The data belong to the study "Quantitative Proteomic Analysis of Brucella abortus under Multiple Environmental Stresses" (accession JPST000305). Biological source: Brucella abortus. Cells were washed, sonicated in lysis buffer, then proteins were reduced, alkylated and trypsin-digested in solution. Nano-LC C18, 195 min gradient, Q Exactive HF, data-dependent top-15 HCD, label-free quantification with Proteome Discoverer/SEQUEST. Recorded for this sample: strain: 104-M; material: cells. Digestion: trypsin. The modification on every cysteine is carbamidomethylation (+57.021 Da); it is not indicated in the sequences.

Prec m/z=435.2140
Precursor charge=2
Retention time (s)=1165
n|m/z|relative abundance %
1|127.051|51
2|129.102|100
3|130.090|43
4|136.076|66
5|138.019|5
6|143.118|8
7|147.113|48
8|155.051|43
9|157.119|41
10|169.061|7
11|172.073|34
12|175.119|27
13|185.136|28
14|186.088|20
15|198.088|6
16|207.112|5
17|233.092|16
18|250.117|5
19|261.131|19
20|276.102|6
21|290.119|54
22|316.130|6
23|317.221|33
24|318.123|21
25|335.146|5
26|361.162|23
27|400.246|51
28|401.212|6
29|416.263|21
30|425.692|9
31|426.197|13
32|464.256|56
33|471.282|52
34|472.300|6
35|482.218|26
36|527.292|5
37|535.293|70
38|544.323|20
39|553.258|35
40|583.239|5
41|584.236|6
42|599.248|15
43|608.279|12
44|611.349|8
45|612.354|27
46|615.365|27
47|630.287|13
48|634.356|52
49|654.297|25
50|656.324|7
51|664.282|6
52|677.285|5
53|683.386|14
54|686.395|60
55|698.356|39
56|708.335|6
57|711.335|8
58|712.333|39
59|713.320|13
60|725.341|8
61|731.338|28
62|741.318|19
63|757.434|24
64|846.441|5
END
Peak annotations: 129.102 [y1-H2O] | 136.076 [immonium Y] | 147.113 [y1] | 172.073 [b2] | 276.102 [AM[+15.9949]G internal] | 317.221 [y3] | 464.256 [y4] | 535.293 [y5] | 634.356 [y6-CH4SO] | 698.356 [y6]
Assignment: GNYAM[+15.9949]GIK
Conf.: 99%
Alternatives: none in contention
Mods: oxidation on M5
Theoretical neutral mass: 868.4113 Da
Error: +2.5 ppm
Explained intensity: 32%
Backbone bonds with an ion: 5 of 7
Source protein: Large ribosomal subunit protein uL5 (rplE, Q57CS0)
Location: 132-139
Organism: Brucella abortus
Stretches of unproven order: G1-N2, G6-I7
Probable co-eluting peptide: LAAAQAAVR/2 at m/z 435.76, with 175.119 [y1] | 416.263 [y4] | 544.323 [y5] | 686.395 [y7] | 757.434 [y8]